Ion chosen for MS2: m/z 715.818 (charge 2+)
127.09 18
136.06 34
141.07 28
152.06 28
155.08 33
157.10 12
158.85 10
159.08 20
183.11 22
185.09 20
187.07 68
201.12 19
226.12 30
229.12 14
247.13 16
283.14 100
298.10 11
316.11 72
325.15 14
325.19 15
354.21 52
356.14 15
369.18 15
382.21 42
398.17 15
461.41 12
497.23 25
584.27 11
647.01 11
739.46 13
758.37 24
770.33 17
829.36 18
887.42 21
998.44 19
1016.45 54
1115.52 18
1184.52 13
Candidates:
1) ADEVEERPEELD - confident
Mods: none
Chemical formula: C58H91N15O27
Theoretical neutral mass: 1429.6209 Da
Matched intensity: 39%
Backbone bonds with an ion: 7 of 11
Protein: Heat shock 70 kDa protein (AFUA_1G07440, Q4WJ30)
Position in protein: 627-638
Cleavage: one end was not made by the enzyme
Fragment annotation:
a2: 159.08
b2: 187.07
y2-18: 229.12
y2: 247.13
b3-18: 298.10
b3: 316.11
internal PEE: 356.14
y6: 758.37
b7: 829.36
y7: 887.42
y8-18: 998.44
y8: 1016.45
y9: 1115.52
b10: 1184.52

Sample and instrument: Recorded for this sample: strain: CEA10; material: resting conidia. The sample was digested using trypsin. The measurements were made on Q Exactive.